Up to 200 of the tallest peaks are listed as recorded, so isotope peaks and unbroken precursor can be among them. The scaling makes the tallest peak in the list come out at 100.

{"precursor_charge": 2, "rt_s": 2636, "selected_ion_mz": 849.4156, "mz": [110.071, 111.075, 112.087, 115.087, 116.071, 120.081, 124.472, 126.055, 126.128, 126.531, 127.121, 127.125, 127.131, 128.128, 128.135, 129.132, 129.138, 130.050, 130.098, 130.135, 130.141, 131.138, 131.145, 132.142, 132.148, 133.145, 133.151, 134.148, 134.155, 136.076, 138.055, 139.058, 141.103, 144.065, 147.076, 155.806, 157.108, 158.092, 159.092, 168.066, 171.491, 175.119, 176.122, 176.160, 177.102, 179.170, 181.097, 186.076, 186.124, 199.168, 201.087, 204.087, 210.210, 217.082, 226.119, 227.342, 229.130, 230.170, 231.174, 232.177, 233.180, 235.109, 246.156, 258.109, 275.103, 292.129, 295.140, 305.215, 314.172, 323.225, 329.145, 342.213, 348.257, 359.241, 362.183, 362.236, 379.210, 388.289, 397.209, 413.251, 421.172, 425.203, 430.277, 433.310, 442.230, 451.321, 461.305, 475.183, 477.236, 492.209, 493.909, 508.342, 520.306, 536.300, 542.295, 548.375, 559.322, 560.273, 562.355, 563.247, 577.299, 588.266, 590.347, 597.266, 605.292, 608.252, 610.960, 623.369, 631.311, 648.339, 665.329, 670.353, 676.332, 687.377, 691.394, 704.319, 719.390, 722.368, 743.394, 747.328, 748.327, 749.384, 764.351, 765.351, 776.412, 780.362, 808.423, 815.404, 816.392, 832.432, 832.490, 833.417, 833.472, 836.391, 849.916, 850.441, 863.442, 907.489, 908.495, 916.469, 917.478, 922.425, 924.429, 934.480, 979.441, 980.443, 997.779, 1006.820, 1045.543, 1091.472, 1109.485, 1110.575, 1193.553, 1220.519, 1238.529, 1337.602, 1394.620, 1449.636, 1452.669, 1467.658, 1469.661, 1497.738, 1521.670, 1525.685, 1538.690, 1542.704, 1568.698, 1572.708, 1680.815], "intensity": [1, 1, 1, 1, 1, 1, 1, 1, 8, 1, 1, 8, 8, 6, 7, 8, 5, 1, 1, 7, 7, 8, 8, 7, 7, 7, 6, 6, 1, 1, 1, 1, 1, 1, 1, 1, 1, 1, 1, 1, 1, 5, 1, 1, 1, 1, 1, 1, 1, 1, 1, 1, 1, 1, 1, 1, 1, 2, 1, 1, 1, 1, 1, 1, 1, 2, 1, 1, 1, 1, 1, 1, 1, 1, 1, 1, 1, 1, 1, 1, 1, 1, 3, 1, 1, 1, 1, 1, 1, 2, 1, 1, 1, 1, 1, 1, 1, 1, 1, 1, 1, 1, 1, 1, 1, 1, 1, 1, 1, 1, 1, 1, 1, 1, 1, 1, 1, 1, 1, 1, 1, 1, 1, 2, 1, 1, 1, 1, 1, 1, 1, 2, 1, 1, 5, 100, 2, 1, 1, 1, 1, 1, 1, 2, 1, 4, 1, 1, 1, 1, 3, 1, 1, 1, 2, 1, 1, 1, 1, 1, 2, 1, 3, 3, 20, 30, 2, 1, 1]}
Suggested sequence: [TMTpro]-GVEEGSAPAGC[Carbamidomethyl]GFR - fairly high
Elemental formula: C65[13C]7H113N19[15N]2O24S | Monoisotopic mass: 1696.8164 Da | Error: +0.2 ppm | Share of listed intensity explained: 37% | Bond coverage: 9 of 13 | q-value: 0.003 | Observed mass: 1696.817 Da | Residues the ladder does not order: P8-C11, G12-F13
Explained peaks: imm. R-17 112.087 | imm. F 120.081 | tag reporter 126.128 | tag reporter 127.121 | tag reporter 127.125 | tag reporter 127.131 | tag reporter 128.128 | tag reporter 128.135 | tag reporter 129.132 | tag reporter 129.138 | tag reporter 130.135 | tag reporter 130.141 | tag reporter 131.138 | tag reporter 131.145 | tag reporter 132.142 | tag reporter 132.148 | tag reporter 133.145 | tag reporter 133.151 | tag reporter 134.148 | tag reporter 134.155 | y1-18 157.108 | y1-17 158.092 | y1 175.119 | y1 13C 176.122 | intact tag 305.215 | y3-17 362.183 | b1 362.236 | y3 379.210 | a2 433.310 | b2 461.305 | a3 562.355 | b3 590.347 | a4 691.394 | b4 719.390 | y7-17 747.328 | y7 764.351 | b5 776.412 | b6 863.442 | b7-18 916.469 | b7-18 13C 917.478 | y9 922.425 | b7 934.480 | y10 979.441

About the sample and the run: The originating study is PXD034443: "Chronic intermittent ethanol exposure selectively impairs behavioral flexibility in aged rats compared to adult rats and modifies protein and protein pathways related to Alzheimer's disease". The sample was sourced from Rattus norvegicus. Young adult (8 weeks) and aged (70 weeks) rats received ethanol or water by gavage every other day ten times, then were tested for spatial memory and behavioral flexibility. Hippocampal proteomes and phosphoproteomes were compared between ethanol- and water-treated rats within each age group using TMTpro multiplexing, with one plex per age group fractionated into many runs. Conditions of this sample: material: hippocampus; time: young adult (8 weeks old at start); tmt mix: ethanol gavage and water gavage rats; fraction: 12. Digestion was done with trypsin. Which instrument? Q Exactive HF.